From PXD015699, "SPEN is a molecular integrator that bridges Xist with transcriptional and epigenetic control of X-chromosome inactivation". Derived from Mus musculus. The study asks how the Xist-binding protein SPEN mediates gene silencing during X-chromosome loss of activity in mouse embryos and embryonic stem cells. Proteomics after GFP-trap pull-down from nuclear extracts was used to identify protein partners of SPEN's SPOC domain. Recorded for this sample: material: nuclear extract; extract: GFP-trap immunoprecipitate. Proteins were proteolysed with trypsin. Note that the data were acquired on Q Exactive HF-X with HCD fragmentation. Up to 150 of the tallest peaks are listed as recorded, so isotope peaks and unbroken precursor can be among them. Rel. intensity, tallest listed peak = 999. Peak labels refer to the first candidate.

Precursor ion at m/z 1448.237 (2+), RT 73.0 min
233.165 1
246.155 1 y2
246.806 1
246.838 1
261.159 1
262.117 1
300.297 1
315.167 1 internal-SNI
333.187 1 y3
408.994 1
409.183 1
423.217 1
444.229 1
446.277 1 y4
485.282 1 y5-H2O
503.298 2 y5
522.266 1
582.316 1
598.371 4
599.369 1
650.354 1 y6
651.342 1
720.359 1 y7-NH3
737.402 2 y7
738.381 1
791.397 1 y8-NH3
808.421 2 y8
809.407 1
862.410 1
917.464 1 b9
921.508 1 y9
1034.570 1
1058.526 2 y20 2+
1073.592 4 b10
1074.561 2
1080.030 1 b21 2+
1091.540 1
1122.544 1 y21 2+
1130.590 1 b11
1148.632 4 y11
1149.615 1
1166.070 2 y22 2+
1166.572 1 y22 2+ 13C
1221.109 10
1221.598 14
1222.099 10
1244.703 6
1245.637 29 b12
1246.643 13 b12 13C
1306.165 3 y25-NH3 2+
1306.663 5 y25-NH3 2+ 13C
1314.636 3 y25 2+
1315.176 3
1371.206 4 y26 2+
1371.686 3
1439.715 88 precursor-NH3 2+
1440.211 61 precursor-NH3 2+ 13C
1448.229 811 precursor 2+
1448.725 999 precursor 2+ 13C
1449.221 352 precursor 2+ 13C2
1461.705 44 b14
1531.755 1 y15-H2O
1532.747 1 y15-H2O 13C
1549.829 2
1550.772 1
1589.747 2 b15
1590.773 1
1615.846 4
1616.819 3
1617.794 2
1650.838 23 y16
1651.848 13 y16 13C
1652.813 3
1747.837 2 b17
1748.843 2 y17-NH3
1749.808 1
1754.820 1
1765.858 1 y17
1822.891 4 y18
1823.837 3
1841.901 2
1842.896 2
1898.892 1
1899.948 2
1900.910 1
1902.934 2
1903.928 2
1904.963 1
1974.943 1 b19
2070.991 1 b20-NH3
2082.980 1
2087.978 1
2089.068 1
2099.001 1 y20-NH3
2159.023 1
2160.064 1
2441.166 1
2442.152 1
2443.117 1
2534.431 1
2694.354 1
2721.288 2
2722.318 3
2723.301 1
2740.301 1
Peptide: GPLPLSSQHRGDTDQASNILASFGLSAR [very strong, 99%]
Modifications: none
Calculated mass: 2894.4635 Da
Explained intensity: 96%
Cleavages seen: 20 of 27
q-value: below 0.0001
Observed mass: 2894.459 Da
Order taken from the database: G1-P2, P4-S6, T13-D14, A16-S17, N18-I19, A27-R28